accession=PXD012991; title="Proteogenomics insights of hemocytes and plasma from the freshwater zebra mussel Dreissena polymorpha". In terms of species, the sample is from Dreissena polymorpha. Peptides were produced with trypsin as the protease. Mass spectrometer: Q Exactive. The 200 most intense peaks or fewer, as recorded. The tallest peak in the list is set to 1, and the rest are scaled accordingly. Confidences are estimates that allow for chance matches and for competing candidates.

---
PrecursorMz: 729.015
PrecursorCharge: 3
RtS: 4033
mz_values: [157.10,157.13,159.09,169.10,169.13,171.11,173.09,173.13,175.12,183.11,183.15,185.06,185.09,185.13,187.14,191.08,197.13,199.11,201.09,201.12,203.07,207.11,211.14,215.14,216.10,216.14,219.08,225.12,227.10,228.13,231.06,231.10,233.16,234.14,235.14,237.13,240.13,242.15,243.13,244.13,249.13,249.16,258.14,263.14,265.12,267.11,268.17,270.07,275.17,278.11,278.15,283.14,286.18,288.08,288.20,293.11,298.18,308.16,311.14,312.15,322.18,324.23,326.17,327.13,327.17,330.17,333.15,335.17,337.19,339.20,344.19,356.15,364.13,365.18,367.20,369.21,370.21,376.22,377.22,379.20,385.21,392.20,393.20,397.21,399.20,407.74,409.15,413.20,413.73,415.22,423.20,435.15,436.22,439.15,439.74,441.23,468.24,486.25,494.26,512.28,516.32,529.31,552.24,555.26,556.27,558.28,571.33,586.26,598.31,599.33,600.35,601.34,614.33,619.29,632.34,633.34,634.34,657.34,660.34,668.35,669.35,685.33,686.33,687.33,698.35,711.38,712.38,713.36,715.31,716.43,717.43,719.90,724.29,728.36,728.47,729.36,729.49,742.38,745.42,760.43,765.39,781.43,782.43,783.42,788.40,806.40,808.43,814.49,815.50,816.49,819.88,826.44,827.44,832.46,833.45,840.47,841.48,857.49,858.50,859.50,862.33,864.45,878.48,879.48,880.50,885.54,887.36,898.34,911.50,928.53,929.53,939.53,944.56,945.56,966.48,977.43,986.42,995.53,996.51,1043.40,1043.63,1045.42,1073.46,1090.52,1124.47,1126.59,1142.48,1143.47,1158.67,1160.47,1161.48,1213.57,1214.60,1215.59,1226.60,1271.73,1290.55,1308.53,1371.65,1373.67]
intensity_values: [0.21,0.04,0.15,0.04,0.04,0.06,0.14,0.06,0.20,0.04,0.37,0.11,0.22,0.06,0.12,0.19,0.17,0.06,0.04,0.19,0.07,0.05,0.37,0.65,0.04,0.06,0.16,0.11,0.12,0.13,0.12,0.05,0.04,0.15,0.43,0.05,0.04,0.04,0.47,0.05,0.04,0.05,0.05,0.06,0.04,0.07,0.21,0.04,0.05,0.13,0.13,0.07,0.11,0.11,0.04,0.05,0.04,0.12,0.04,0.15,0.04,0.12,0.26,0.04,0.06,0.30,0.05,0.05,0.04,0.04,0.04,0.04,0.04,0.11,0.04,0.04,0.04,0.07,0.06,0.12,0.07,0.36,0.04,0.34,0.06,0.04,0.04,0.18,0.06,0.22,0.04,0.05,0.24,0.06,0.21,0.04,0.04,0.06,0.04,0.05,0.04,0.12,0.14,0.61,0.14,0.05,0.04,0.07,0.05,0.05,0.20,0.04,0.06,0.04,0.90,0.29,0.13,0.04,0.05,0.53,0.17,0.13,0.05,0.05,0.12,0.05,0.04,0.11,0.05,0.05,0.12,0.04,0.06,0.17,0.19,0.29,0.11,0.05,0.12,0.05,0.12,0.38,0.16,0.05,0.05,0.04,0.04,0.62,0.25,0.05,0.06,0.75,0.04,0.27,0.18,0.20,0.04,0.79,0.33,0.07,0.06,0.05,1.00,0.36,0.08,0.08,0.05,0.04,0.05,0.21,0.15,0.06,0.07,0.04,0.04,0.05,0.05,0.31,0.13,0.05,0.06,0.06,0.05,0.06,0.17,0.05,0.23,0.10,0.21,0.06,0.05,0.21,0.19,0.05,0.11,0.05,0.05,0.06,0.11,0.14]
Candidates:
1. VYGEVHEGDSSFPLIYGGMK | very high, 99%
Explained intensity: 22%
Backbone bonds with an ion: 12 of 19
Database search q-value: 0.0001
Neutral mass: 2184.023 Da
Order not fixed by the main ion series: V1-Y2, G3-H6, G8-D9, S11-F12, M19-K20
Peak labels: a2 235.14; b2 263.14; int. YGG 278.11; y2 278.15; int. PLI 324.23; y3 335.17; y4 392.20; y4 isotope 393.20; int. YGGM 409.15; int. GEVH 423.20; int. HEGD 439.15; y8^2+ 439.74; y5 555.26; y5 isotope 556.27; int. PLIYGG 601.34; a6 657.34; y6 668.35; y6 isotope 669.35; b6 685.33; b6 isotope 686.33; y7 781.43; y7 isotope 782.43; y8 878.48; y8 isotope 879.48; b9 986.42; b10 1073.46; b11-H2O 1142.48; y13 1371.65